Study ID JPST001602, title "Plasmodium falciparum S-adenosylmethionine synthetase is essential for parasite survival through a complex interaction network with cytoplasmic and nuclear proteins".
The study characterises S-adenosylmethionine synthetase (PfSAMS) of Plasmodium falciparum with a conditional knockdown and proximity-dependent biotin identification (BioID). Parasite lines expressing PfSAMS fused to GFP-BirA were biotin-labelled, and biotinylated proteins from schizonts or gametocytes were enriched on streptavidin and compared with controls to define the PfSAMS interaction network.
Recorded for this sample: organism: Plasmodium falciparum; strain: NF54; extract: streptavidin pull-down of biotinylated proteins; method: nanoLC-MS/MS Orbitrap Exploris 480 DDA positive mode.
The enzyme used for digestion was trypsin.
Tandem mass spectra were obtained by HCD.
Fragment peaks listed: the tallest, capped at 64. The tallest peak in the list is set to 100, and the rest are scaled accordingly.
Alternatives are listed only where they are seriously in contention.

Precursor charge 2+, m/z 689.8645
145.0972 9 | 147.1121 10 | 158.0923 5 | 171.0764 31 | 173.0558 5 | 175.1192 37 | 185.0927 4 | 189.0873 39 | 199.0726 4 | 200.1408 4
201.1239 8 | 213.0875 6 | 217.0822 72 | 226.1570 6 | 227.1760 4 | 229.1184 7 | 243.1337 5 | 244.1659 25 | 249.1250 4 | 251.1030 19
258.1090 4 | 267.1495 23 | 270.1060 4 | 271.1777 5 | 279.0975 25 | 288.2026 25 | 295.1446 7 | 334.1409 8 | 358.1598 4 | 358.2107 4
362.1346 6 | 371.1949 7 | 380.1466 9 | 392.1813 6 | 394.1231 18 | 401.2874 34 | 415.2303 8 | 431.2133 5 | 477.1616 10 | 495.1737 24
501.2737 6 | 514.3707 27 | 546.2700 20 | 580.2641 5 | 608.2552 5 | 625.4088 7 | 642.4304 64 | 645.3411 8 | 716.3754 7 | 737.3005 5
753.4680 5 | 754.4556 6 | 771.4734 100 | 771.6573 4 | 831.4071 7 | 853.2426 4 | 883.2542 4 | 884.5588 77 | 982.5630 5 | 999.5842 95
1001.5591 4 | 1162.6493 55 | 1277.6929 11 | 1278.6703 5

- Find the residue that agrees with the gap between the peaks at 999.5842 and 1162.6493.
  Subtraction gives 163.0651, which matches the residue mass of tyrosine (Y) (163.0633).

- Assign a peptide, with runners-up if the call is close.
  #1 TDYDLEQIILR | 0.99

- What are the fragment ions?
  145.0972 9 [?] | 147.1121 10 [?] | 158.0923 5 [y1-NH3] | 171.0764 31 [?] | 173.0558 5 [?] | 175.1192 37 [y1] | 185.0927 4 [?] | 189.0873 39 [a2] | 199.0726 4 [b2-H2O] | 200.1408 4 [?]
201.1239 8 [DL-CO internal] | 213.0875 6 [?] | 217.0822 72 [b2] | 226.1570 6 [?] | 227.1760 4 [II internal] | 229.1184 7 [DL internal] | 243.1337 5 [LE internal] | 244.1659 25 [?] | 249.1250 4 [?] | 251.1030 19 [DY-CO internal]
258.1090 4 [EQ internal] | 267.1495 23 [?] | 270.1060 4 [?] | 271.1777 5 [y2-NH3] | 279.0975 25 [DY internal] | 288.2026 25 [y2] | 295.1446 7 [?] | 334.1409 8 [?] | 358.1598 4 [DLE internal] | 358.2107 4 [?]
362.1346 6 [b3-H2O] | 371.1949 7 [LEQ internal] | 380.1466 9 [b3] | 392.1813 6 [YDL internal] | 394.1231 18 [DYD internal] | 401.2874 34 [y3] | 415.2303 8 [?] | 431.2133 5 [?] | 477.1616 10 [b4-H2O] | 495.1737 24 [b4]
501.2737 6 [?] | 514.3707 27 [y4] | 546.2700 20 [?] | 580.2641 5 [a5] | 608.2552 5 [b5] | 625.4088 7 [y5-NH3] | 642.4304 64 [y5] | 645.3411 8 [?] | 716.3754 7 [?] | 737.3005 5 [b6]
753.4680 5 [y6-H2O] | 754.4556 6 [?] | 771.4734 100 [y6] | 771.6573 4 [?] | 831.4071 7 [?] | 853.2426 4 [?] | 883.2542 4 [?] | 884.5588 77 [y7] | 982.5630 5 [y8-NH3] | 999.5842 95 [y8]
1001.5591 4 [?] | 1162.6493 55 [y9] | 1277.6929 11 [?] | 1278.6703 5 [?]

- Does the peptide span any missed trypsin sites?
  Missed sites: 0.

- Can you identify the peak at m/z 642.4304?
  That's y5 at m/z 642.4304, in other words the last 5 residues (QIILR), charge 1+.

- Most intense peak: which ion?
  The identity of the m/z 771.4734 peak is y6: the last 6 residues (EQIILR), charge 1+.

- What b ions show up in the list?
  b2, b3, b4, b5 and b6.